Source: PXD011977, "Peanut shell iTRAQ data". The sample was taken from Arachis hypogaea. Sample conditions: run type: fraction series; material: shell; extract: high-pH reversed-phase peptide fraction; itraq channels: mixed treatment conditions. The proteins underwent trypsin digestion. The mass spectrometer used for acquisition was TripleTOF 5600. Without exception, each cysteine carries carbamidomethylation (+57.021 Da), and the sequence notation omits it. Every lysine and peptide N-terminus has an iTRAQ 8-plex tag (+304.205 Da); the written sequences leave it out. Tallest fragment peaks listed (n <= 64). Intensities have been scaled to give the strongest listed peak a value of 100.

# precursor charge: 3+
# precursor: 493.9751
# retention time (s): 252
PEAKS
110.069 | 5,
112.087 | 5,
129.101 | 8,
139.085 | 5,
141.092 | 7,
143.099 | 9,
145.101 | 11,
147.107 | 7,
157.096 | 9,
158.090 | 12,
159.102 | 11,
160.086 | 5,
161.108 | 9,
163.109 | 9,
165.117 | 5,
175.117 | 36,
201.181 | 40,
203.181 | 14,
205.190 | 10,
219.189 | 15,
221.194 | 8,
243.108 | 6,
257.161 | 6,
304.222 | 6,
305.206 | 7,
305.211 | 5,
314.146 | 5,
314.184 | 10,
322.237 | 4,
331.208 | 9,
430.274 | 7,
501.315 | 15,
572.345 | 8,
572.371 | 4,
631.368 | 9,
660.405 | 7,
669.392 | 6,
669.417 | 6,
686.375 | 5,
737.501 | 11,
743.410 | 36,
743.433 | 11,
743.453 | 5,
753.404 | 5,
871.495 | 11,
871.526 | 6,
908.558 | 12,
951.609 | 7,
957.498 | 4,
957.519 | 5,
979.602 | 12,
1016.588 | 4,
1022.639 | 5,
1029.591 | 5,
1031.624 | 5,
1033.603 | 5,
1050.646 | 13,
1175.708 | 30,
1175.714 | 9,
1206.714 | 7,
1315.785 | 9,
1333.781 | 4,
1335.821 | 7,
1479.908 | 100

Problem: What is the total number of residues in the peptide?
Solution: 9 amino acid residues.

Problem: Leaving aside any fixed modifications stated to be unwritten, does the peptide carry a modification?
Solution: None.

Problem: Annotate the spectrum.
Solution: 175.117 (y1), 331.208 (y3), 430.274 (y4), 501.315 (y5), 572.345 (y6), 743.410 (y8), 737.501 (b1), 908.558 (b3), 979.602 (b4), 1050.646 (b5), 1206.714 (b7), 158.090 (y1-NH3), 257.161 (y2-NH3), 314.184 (y3-NH3), 1033.603 (b5-NH3), 951.609 (a4), 1479.908 (precursor), 243.108 (int(GNA)), 314.146 (int(GNAA)), 112.087 (imm. R-NH3), 305.211 (cleaved tag)

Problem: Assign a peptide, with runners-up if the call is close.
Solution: KGNAAVGVR
Assignment confidence: 0.99

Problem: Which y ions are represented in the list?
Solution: y1, y3, y4, y5, y6 and y8.

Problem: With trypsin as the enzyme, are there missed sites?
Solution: 1 found, after K1.